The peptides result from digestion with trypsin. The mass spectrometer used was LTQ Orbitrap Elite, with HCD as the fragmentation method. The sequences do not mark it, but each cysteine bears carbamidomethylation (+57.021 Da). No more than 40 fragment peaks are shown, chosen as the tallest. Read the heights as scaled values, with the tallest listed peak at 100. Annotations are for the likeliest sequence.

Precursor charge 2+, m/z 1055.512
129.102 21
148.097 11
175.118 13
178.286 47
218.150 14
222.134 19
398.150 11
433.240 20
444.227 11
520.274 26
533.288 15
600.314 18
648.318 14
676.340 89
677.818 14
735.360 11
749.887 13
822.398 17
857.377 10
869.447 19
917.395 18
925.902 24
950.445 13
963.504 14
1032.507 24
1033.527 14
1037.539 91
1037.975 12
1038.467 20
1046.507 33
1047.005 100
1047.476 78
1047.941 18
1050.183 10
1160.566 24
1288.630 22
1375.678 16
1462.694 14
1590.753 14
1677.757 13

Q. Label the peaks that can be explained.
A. y2 +AK 218.150, y4 +SQ 433.240, y5 +S 520.274, y7 +SQ 735.360, y8 +S 822.398, y9 +Q 950.445, b7 869.447, b8 +Y 1032.507, b9 +Q 1160.566, b10 +Q 1288.630, b11 +S 1375.678, b12 +S 1462.694, b13 +Q 1590.753, b14 +S 1677.757, y1-H2O 129.102, precursor-H2O(2+) 1046.507, precursor-NH3(2+) 1047.005

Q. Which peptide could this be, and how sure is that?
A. VLQERENYQQSSQSSQAK
Chance of being right: 0.99

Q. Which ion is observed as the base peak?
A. Ion precursor-NH3(2+) is the peak at m/z 1047.005: the whole peptide after loss of ammonia.

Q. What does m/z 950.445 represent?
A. m/z 950.445, ion y9, the last 9 residues (QSSQSSQAK), charge 1+.

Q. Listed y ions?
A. y2, y4, y5, y7, y8 and y9.